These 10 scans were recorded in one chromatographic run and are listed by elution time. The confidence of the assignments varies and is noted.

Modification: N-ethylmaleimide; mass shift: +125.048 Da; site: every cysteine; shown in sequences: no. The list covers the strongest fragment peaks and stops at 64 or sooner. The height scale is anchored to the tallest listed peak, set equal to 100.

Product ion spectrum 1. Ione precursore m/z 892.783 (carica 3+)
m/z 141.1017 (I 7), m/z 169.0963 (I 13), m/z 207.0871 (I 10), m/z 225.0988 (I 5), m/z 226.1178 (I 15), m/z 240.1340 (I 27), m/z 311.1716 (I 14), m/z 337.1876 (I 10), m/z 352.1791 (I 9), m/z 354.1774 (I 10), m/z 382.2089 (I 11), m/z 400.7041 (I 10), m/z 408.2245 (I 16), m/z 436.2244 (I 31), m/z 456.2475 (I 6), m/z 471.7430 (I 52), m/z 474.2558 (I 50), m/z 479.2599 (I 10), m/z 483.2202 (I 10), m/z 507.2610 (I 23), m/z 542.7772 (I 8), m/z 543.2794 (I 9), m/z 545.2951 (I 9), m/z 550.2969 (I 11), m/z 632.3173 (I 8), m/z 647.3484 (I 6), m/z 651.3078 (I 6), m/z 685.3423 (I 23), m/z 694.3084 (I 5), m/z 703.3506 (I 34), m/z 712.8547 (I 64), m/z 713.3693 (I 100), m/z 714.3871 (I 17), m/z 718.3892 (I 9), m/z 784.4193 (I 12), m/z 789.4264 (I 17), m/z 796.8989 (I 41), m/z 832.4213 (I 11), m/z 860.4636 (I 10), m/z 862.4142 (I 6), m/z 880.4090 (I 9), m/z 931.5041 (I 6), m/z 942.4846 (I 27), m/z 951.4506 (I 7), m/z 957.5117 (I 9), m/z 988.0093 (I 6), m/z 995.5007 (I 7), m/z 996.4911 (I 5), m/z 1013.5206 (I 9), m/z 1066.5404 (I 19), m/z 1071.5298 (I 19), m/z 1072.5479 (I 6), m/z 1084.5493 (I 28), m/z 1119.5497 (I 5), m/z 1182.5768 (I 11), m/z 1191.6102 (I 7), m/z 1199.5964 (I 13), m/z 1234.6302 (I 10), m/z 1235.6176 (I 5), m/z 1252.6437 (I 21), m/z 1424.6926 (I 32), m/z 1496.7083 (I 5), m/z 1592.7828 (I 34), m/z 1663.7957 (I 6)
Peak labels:
474.26 y4
545.30 y5 +A
713.37 y7 +PA
784.42 y8 +A
1071.53 y11 +EGT
1199.60 y12 +Q
1424.69 y14 +PQ
712.85 y14^2+
1592.78 y16 +PA
796.90 y16^2+
1663.80 y17 +A
832.42 y17^2+
225.10 b2 +H[Oxidation]A
632.32 b7
703.35 b8 +A
352.18 b8^2+
400.70 b9^2+ +P
436.22 b10^2+ +A
942.48 b11 +A
471.74 b11^2+
1013.52 b12 +A
507.26 b12^2+
1084.55 b13 +A
542.78 b13^2+
1252.64 b15 +PA
1066.54 b24^2+
456.25 y4-18
1182.58 y12-17
207.09 b2-18
685.34 b8-18
995.50 b12-18
1234.63 b15-18
141.10 internal AP-28
169.10 internal AP
226.12 internal PQ
240.13 internal AAP
311.17 internal PAAA
337.19 internal AAPP
354.18 internal PQQ
382.21 internal PAAAA
408.22 internal PPAAA
479.26 internal PAAAPA
483.22 internal PQQE
651.31 internal PAPQQE
543.28 b13^2+ iso1
ID: H[Oxidation]AAPPAAAPAAAAPAPQQEGTAPAAPTEK [likely]

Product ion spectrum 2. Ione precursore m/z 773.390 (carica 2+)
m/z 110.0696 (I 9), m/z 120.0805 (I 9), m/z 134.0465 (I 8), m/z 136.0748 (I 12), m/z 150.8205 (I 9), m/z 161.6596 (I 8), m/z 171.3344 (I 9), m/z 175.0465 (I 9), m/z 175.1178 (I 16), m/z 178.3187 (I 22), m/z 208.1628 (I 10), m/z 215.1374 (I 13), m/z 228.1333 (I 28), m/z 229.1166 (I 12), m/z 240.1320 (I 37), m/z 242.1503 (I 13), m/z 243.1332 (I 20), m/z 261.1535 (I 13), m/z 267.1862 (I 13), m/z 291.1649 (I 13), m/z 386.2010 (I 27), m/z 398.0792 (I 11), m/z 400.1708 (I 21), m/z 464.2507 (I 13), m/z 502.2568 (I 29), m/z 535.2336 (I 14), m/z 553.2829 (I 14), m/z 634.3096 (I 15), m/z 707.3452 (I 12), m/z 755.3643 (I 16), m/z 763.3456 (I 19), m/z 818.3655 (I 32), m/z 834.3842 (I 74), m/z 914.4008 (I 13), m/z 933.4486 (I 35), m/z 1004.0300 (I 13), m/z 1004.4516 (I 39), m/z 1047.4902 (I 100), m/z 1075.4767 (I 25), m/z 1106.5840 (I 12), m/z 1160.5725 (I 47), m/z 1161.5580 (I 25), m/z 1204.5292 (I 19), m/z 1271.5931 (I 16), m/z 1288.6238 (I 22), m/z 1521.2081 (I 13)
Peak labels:
291.16 y3 +SGK
535.23 y5 +DE
763.35 y7 +EV
834.38 y8 +A
933.45 y9 +V
1047.49 y10 +N
1160.57 y11 +I
1288.62 y12 +Q
386.20 b4
1271.59 y12-17
240.13 b3-18
228.13 internal VQ
229.12 internal EV
242.15 internal QI
ID: ASVQINVAEVDESGK [confident]
Molecular formula: C64H108N18O26
Termini: one end was not made by the enzyme

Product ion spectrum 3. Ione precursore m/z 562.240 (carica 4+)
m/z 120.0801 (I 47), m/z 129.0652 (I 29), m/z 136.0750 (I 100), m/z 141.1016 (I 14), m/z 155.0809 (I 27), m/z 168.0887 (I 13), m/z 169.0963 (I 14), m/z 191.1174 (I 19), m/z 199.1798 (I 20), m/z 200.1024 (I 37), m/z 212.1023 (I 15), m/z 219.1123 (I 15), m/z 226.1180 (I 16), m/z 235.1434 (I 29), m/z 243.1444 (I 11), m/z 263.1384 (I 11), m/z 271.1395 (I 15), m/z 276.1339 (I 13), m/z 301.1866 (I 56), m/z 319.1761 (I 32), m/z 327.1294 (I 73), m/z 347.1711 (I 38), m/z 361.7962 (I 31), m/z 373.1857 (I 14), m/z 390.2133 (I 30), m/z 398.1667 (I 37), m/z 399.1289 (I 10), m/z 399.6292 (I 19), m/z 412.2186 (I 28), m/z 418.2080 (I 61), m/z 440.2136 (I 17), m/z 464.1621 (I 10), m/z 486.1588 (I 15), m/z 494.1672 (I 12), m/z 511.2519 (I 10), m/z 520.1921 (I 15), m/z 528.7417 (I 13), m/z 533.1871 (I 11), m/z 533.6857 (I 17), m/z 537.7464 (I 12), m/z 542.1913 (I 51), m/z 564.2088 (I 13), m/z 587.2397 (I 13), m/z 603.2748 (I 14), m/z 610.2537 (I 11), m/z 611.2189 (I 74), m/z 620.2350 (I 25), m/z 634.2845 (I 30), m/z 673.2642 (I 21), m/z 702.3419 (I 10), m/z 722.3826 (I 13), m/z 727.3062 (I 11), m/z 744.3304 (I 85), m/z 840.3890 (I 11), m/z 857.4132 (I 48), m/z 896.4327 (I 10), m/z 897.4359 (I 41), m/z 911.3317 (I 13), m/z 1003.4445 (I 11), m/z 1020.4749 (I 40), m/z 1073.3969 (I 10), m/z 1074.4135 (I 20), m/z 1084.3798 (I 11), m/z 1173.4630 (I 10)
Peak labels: no assignments
ID: unknown

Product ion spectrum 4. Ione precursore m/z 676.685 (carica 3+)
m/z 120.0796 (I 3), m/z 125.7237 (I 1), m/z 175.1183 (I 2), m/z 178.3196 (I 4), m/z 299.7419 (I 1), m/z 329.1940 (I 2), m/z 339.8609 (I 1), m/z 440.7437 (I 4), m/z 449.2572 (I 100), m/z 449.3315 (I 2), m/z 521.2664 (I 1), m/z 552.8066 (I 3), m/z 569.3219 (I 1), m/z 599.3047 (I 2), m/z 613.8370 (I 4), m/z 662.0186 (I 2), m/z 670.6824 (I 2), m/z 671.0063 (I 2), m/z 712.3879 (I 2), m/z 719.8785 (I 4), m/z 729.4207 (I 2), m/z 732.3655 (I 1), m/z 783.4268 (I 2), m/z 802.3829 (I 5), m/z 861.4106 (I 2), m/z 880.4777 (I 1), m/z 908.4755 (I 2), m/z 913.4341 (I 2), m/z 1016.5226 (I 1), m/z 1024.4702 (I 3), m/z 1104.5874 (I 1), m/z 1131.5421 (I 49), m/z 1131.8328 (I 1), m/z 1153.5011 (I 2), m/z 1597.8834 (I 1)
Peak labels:
175.12 y1 +R
329.19 y3 +PG
729.42 y6 +LMR
449.26 y8^2+ +PA
613.84 y11^2+ +TLD
719.88 y13^2+ +PD
802.38 b7
1016.52 b9 +TL
1131.54 b10 +D
599.30 y5-17
712.39 y6-17
783.43 y7-17
880.48 y8-17
440.74 y8-17^2+
670.68 precursor-18^3+
671.01 precursor-17^3+
569.32 internal PALMR
120.08 immonium F
ID: FATNRPDTLDPALMRPGR [probable]
Molecular formula: C87H142N28O26S
Termini: one end was not made by the enzyme

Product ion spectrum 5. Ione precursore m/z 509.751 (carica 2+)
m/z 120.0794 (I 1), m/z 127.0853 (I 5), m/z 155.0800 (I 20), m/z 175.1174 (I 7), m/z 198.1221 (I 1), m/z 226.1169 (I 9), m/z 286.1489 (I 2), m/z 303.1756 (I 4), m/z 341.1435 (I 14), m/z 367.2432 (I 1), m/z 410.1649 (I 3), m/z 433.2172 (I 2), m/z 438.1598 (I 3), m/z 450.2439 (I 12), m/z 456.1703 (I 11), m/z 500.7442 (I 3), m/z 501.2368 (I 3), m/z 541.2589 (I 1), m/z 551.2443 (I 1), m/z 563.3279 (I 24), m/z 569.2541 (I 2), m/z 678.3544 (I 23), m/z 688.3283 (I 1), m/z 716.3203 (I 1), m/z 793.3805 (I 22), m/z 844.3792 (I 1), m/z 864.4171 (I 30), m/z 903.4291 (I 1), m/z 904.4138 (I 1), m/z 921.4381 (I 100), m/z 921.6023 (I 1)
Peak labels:
175.12 y1 +R
303.18 y2 +Q
450.24 y3 +F
563.33 y4 +L
678.35 y5 +D
793.38 y6 +D
864.42 y7 +A
921.44 y8 +G
155.08 b2 +PG
226.12 b3 +A
341.14 b4 +D
456.17 b5 +D
569.25 b6 +L
716.32 b7 +F
844.38 b8 +Q
286.15 y2-17
433.22 y3-17
903.43 y8-18
904.41 y8-17
438.16 b5-18
551.24 b6-18
127.09 a2
198.12 a3
541.26 a6
688.33 a7
500.74 precursor-18^2+
501.24 precursor-17^2+
120.08 immonium F
ID: PGADDLFQR [confident]
Molecular formula: C44H67N13O15
Termini: one end was not made by the enzyme

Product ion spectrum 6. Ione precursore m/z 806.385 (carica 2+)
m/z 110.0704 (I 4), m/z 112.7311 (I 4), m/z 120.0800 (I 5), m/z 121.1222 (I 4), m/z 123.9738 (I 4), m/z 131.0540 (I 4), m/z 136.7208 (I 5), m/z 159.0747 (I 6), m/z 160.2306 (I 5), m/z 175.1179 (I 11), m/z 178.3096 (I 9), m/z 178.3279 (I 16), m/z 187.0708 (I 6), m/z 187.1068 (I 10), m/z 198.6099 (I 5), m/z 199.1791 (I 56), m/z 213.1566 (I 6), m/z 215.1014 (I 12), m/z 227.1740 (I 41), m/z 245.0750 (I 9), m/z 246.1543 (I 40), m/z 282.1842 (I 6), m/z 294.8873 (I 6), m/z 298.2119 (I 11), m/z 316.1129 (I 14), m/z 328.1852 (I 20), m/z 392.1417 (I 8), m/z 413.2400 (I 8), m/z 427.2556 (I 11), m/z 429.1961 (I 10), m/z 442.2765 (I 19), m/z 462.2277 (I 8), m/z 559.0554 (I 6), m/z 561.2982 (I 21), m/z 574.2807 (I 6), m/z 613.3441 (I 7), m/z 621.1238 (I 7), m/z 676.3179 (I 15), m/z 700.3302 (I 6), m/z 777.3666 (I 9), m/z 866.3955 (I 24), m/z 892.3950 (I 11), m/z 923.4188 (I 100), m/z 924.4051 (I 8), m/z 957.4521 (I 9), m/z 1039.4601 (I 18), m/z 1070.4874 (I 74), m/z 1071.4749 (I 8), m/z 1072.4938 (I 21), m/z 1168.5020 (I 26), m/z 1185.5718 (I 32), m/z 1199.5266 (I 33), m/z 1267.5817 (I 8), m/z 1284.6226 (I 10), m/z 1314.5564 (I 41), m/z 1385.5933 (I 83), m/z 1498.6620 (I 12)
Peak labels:
175.12 y1 +R
246.15 y2 +A
462.23 y4 +TD
561.30 y5 +V
676.32 y6 +D
866.40 y7 +W[Trp->Kynurenin]
923.42 y8 +G
1070.49 y9 +F
1199.53 y10 +E
1314.56 y11 +D
1385.59 y12 +A
1498.66 y13 +L
227.17 b2 +IL
298.21 b3 +A
413.24 b4 +D
199.18 a2
159.07 internal AD-28
187.07 internal AD
187.11 internal DV-28
215.10 internal DV
245.08 internal DE
316.11 internal ADE
392.14 internal DEF
429.20 internal LADE
120.08 immonium F
ID: ILADEFGW[Trp->Kynurenin]DVTDAR [probable]
Molecular formula: C71H106N18O25

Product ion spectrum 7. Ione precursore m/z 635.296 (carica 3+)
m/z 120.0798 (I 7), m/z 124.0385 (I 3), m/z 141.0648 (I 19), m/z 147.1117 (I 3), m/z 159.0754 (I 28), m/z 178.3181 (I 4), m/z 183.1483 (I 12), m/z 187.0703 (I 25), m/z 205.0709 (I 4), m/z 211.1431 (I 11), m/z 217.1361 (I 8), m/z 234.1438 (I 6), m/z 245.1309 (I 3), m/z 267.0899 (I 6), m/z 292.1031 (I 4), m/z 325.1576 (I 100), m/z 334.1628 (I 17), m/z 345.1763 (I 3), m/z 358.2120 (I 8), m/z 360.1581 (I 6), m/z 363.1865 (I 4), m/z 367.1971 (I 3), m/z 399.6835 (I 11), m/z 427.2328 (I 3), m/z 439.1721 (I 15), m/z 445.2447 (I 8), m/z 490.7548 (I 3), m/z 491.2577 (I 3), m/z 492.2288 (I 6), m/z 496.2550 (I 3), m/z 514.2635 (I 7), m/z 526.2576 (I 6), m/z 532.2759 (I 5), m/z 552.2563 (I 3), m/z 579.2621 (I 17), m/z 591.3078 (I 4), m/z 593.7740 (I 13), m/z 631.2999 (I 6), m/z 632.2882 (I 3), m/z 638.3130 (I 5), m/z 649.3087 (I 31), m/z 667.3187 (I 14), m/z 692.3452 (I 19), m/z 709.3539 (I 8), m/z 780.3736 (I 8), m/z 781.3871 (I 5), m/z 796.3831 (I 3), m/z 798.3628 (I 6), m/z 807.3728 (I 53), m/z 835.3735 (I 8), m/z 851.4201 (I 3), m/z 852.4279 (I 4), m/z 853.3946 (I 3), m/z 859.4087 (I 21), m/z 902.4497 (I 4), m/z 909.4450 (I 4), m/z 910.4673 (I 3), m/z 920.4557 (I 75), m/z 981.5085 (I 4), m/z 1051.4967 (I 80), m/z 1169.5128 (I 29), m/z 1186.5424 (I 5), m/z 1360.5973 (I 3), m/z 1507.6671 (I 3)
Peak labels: no assignments
ID: unassigned

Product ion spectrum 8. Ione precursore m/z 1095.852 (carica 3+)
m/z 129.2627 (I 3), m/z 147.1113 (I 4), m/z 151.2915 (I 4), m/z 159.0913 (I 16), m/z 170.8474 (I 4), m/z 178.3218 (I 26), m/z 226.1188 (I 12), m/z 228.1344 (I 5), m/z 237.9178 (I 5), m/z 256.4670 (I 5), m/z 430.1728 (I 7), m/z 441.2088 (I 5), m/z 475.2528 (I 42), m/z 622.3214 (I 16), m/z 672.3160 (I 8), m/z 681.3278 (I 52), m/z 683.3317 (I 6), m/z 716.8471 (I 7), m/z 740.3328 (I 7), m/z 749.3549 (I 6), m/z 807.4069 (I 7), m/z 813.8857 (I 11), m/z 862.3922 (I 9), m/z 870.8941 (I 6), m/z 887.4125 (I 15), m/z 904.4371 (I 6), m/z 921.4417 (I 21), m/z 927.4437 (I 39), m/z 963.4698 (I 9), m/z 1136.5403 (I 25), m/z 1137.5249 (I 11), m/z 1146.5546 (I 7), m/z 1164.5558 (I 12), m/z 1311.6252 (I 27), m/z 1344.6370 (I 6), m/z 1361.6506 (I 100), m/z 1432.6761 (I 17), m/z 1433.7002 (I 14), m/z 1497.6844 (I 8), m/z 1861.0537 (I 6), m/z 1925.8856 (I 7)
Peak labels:
147.11 y1 +K
475.25 y5
622.32 y6 +F
807.41 y8 +GQ
921.44 y10 +GG
1136.54 y12 +SQ
1361.65 y14 +PQ
681.33 y14^2+
1432.68 y15 +A
716.85 y15^2+
683.33 b7
1164.56 b11
1311.63 b12 +F
1497.68 b13 +W
749.35 b13^2+
813.89 b14^2+ +E
870.89 b15^2+ +N
927.44 b16^2+ +L
1344.64 y14-17
672.32 y14-18^2+
1146.55 b11-18
862.39 b15-17^2+
226.12 internal PQ
228.13 internal IN
430.17 internal WEN
441.21 internal PQSQ
159.09 immonium W
ID: FNGGGHINH[Oxidation]TLFWENLAPQSQGGGQFPSSGK [unlikely]; FNGGGH[Oxidation]INHTLFWENLAPQSQGGGQFPSSGK [unlikely]

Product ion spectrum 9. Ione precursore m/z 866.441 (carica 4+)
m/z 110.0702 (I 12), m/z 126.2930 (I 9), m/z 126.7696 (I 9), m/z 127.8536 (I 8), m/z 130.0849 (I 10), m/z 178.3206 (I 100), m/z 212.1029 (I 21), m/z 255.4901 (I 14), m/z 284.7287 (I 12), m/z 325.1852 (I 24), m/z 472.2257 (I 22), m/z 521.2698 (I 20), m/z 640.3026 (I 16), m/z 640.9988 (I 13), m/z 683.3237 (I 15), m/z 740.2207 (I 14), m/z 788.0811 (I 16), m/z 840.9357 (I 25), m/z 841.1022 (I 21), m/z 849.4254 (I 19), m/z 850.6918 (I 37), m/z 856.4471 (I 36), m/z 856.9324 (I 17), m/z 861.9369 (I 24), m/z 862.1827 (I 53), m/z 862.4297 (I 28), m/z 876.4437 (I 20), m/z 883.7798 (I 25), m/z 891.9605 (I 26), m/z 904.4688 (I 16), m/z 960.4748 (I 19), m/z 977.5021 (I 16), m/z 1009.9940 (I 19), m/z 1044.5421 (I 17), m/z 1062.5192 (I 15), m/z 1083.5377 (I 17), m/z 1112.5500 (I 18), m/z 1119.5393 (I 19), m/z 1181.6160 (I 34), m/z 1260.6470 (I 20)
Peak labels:
904.47 y9
521.27 y10^2+ +H
1112.55 y11 +A
856.45 y17^2+
891.96 y18^2+ +A
960.47 y19^2+ +H
1083.54 y21^2+ +FV
1181.62 y23^2+ +PV
788.08 y23^3+
1260.65 y25^2+ +GT
883.78 y26^3+ +E
212.10 b2 +PN
325.19 b3 +I
472.23 b4 +M[Oxidation]
840.94 b15^2+
876.44 b16^2+ +A
1062.52 b20^2+
1119.54 b21^2+ +N
130.08 y1-17
683.32 b6-18
861.94 precursor-18^4+
862.18 precursor-17^4+
110.07 immonium H
862.43 precursor-17^4+ iso1
ID: PNIM[Oxidation]QTLEGTPVFVHAGPFANIAHGNSSILADK [probable]
Molecular formula: C154H240N42O47S

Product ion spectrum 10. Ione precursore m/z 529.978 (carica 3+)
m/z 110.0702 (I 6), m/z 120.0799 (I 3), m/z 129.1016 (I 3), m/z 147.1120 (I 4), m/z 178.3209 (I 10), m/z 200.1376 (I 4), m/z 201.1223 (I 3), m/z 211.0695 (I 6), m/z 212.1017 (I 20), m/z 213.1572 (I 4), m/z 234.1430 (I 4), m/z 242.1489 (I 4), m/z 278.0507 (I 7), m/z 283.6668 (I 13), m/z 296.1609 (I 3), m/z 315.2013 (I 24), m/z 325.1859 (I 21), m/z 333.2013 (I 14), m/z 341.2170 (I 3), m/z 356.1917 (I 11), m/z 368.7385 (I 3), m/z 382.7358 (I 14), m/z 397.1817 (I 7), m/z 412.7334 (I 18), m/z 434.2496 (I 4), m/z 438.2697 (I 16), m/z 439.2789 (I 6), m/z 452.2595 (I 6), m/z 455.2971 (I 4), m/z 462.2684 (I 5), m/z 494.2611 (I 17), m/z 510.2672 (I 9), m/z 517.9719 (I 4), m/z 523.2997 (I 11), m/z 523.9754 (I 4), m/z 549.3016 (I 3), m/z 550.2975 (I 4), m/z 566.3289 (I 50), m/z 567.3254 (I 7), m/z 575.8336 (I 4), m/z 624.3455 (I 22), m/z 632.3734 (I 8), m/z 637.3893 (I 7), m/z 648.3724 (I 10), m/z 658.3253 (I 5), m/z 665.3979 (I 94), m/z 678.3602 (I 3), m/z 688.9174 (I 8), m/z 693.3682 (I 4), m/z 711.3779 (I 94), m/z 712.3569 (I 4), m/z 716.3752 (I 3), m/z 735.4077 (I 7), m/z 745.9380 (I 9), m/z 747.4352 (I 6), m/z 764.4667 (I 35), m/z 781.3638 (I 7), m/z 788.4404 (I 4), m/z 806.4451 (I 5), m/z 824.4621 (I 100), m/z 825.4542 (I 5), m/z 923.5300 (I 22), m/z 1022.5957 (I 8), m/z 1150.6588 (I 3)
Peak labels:
147.11 y1 +K
315.20 y3 +PA
452.26 y4 +H
523.30 y5 +A
624.35 y6 +T
711.38 y7 +S
356.19 y7^2+
824.46 y8 +L
412.73 y8^2+
923.53 y9 +V
462.27 y9^2+
1022.60 y10 +V
1150.66 y11 +Q
575.83 y11^2+
632.37 y12^2+ +I
688.92 y13^2+ +I
745.94 y14^2+ +N
212.10 b2 +PN
325.19 b3 +I
438.27 b4 +I
566.33 b5 +Q
665.40 b6 +V
764.47 b7 +V
129.10 y1-18
200.14 y2-18
201.12 y2-17
434.25 y4-18
693.37 y7-18
806.45 y8-18
567.33 y11-17^2+
549.30 b5-17
648.37 b6-17
747.44 b7-17
523.98 precursor-18^3+
213.16 internal VL
242.15 internal IQ
341.22 internal NII
397.18 internal STAH
110.07 immonium H
ID: PNIIQVVLSTAHPAK [confident]
Molecular formula: C72H122N20O20
Termini: one end was not made by the enzyme

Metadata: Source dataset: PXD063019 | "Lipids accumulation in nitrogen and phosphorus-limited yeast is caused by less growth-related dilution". The study covers Yarrowia lipolytica and Rhodotorula toruloides. Sample details: strain: IFO0880; material: cells; method: label-free data-dependent acquisition, Orbitrap Fusion Lumos. For digestion, trypsin was used. The spectra were recorded with HCD fragmentation.